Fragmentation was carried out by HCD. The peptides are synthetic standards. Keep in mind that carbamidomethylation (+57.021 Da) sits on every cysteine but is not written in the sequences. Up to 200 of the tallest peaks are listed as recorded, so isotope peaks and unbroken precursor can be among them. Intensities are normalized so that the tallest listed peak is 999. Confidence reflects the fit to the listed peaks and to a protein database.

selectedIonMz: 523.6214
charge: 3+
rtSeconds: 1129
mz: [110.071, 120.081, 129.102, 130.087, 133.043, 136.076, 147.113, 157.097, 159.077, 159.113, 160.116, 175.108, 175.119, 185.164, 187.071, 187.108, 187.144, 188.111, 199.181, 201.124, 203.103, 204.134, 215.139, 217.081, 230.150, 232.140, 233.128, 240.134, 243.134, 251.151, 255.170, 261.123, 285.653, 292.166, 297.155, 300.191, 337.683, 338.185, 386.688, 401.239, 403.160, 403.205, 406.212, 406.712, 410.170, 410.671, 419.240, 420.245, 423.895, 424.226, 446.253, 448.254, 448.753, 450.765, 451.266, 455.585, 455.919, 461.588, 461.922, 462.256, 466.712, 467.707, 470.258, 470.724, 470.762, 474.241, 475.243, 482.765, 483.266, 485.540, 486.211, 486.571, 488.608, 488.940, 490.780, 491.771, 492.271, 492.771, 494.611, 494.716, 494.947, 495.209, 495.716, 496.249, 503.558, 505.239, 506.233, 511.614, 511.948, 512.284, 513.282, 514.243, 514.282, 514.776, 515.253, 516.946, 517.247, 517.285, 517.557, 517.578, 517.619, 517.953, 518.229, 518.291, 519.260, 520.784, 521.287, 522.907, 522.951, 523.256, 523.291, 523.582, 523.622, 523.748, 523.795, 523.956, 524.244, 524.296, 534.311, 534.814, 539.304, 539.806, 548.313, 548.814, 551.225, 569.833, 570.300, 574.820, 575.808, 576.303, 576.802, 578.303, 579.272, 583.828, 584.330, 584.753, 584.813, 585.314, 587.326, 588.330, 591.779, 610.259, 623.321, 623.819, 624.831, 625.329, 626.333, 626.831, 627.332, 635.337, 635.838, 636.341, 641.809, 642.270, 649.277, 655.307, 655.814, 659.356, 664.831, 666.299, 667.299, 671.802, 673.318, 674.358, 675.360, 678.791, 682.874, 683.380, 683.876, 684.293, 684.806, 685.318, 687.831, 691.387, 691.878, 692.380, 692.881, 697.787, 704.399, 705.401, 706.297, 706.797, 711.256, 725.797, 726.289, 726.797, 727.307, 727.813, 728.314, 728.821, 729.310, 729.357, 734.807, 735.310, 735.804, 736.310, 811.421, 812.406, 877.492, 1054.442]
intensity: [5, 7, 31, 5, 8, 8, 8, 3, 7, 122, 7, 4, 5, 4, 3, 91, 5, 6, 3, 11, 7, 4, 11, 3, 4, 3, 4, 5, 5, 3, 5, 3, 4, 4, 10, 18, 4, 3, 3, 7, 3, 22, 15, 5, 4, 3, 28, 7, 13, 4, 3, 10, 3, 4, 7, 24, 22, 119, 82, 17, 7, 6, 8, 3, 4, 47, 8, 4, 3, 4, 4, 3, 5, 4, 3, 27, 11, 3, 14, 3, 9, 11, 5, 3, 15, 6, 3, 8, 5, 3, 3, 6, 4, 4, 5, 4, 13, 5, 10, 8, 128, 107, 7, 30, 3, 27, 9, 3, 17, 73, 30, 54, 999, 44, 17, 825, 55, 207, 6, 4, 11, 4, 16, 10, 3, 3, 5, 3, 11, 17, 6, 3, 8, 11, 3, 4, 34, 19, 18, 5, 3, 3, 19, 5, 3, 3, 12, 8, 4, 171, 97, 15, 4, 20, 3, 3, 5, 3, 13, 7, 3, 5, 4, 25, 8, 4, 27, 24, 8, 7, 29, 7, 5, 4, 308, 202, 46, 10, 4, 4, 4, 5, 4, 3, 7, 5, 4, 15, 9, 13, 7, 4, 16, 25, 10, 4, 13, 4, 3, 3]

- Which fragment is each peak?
  - Imm-H, 110.071
- a2, 159.113
- a2 isotope, 160.116
- y1, 175.119
- b2, 187.108
- internal LT-CO, 187.144
- b2 isotope, 188.111
- internal SL, 201.124
- internal LT, 215.139
- internal TK, 230.150
- y2, 232.140
- y6-NH3++, 285.653
- b3, 300.191
- y7++, 337.683
- internal HSL, 338.185
- b4, 401.239
- y4, 403.205
- y8++, 406.212
- y8++ isotope, 406.712
- y12+++, 423.895
- y12+++ isotope, 424.226
- b8++, 448.254
- b8++ isotope, 448.753
- y13+++, 461.588
- y13+++ isotope, 461.922
- y13+++ 2nd isotope, 462.256
- y9++, 470.258
- y9++ isotope, 470.762
- y5, 474.241
- y5 isotope, 475.243
- b9-H2O++, 482.765
- b9-H2O++ isotope, 483.266
- b9++, 491.771
- b9++ isotope, 492.271
- b9++ 2nd isotope, 492.771
- y14+++, 494.611
- y14+++ isotope, 494.947
- precursor-H2O+++, 517.619
- precursor-H2O+++ isotope, 517.953
- precursor-H2O+++ 2nd isotope, 518.291
- y10++, 520.784
- y10++ isotope, 521.287
- precursor+++, 523.622
- precursor+++ isotope, 523.956
- b10-H2O++, 539.304
- b10-H2O++ isotope, 539.806
- b10++, 548.313
- b10++ isotope, 548.814
- y6-NH3, 570.300
- b11-H2O++, 574.820
- y11-H2O++, 575.808
- y11-NH3++, 576.303
- y11-NH3++ isotope, 576.802
- b11++, 583.828
- b11++ isotope, 584.330
- y11++, 584.813
- y11++ isotope, 585.314
- y6, 587.326
- y6 isotope, 588.330
- y12-H2O++, 626.333
- y12-H2O++ isotope, 626.831
- y12-H2O++ 2nd isotope, 627.332
- y12++, 635.337
- y12++ isotope, 635.838
- y12++ 2nd isotope, 636.341
- y7, 674.358
- y7 isotope, 675.360
- y13-H2O++, 682.874
- y13-H2O++ isotope, 683.380
- y13-H2O++ 2nd isotope, 683.876
- y13++, 691.878
- y13++ isotope, 692.380
- y13++ 2nd isotope, 692.881
- y8, 811.421
- b8-H2O, 877.492

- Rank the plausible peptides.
  1. SVLTQTKHSLAGNGR - 99%